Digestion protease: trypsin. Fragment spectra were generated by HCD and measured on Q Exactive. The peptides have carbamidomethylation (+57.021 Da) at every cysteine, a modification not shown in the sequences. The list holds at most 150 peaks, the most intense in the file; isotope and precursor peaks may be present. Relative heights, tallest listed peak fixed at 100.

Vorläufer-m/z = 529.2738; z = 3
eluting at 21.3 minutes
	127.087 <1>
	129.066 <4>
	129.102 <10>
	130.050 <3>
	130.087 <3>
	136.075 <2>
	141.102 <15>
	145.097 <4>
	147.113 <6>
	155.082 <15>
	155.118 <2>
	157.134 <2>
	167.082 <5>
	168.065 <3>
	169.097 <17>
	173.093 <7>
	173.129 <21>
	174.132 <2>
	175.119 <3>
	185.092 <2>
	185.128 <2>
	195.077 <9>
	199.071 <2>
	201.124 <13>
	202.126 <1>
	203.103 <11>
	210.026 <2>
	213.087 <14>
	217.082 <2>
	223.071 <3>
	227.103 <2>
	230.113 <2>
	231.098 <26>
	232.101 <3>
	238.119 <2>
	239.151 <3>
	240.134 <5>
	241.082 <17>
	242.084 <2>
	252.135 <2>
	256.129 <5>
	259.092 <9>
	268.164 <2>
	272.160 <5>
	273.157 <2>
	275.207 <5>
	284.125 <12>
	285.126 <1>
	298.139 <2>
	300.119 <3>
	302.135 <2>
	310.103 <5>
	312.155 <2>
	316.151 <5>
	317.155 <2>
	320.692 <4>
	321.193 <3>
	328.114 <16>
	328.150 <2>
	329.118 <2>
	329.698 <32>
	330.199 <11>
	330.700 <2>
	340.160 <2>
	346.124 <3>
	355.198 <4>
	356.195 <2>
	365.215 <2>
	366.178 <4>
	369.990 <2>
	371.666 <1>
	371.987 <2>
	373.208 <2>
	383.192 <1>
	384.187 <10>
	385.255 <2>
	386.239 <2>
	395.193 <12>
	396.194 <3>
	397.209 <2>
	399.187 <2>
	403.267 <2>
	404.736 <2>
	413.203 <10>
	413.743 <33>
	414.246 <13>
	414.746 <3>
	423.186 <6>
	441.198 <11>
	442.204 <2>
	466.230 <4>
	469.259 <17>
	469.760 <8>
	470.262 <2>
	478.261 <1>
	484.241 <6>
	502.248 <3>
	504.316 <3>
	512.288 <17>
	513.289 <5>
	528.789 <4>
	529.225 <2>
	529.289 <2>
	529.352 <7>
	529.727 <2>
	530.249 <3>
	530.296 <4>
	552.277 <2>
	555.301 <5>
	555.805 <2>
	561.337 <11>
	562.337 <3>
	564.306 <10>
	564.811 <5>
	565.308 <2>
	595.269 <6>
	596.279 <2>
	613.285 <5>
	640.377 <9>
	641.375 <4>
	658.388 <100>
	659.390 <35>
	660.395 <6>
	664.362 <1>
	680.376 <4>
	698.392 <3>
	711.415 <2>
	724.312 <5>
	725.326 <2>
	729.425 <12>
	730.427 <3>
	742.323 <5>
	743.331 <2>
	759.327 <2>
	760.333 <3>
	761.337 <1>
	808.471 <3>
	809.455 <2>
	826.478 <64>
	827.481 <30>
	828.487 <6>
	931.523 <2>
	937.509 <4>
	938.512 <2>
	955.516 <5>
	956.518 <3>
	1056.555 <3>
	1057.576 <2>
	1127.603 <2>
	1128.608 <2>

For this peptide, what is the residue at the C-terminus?
K (lysine).

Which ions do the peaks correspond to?
147.113: y1
275.207: y2
403.267: y3
504.316: y4
561.337: y5
658.388: y6
329.698: y6++
729.425: y7
365.215: y7++
826.478: y8
413.743: y8++
955.516: y9
478.261: y9++
1127.603: y11
564.306: y11++
664.362: y13++
259.092: b2
346.124: b3
760.333: b7
129.102: y1-H2O
130.087: y1-NH3
385.255: y3-H2O
386.239: y3-NH3
640.377: y6-H2O
320.692: y6-H2O++
711.415: y7-H2O
808.471: y8-H2O
809.455: y8-NH3
404.736: y8-H2O++
937.509: y9-H2O
469.259: y9-H2O++
555.301: y11-H2O++
241.082: b2-H2O
328.114: b3-H2O
441.198: b4-H2O
613.285: b6-H2O
742.323: b7-H2O
231.098: a2
127.087: int PG-CO
141.102: int PA-CO
145.097: int AT-CO
155.082: int PG
157.134: int LA-CO
169.097: int PA
173.093: int AT
173.129: int SL-CO
185.128: int LA
199.071: int ES-H2O
201.124: int SL
217.082: int ES
227.103: int EP
230.113: int TQ
238.119: int PGT-H2O
256.129: int PGT
272.160: int SLA
284.125: int ATE-H2O
298.139: int EPA
302.135: int ATE
328.150: int TEP
373.208: int SLAT
384.187: int PGTQ
395.193: int EPAP
399.187: int ATEP
552.277: int PAPGTQ
174.132: int SL-CO isotope
202.126: int SL isotope
232.101: a2 isotope
242.084: b2-H2O isotope
285.126: int ATE-H2O isotope
321.193: y6-H2O++ isotope
329.118: b3-H2O isotope
330.199: y6++ isotope
330.700: y6++ 2nd isotope
396.194: int EPAP isotope
414.246: y8++ isotope
414.746: y8++ 2nd isotope
442.204: b4-H2O isotope
469.760: y9-H2O++ isotope
470.262: y9-H2O++ 2nd isotope
555.805: y11-H2O++ isotope
562.337: y5 isotope
564.811: y11++ isotope
565.308: y11++ 2nd isotope
641.375: y6-H2O isotope
659.390: y6 isotope
660.395: y6 2nd isotope
730.427: y7 isotope
743.331: b7-H2O isotope
761.337: b7 isotope
827.481: y8 isotope
828.487: y8 2nd isotope
938.512: y9-H2O isotope
956.518: y9 isotope
1128.608: y11 isotope

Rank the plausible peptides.
EESLATEPAPGTQKK
Assignment confidence: 0.99

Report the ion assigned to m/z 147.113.
Assignment for m/z 147.113: y1, i.e. the last residue (K), charge 1+.

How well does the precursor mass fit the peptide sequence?
Computed m/z 529.2738, giving 0.0 ppm error.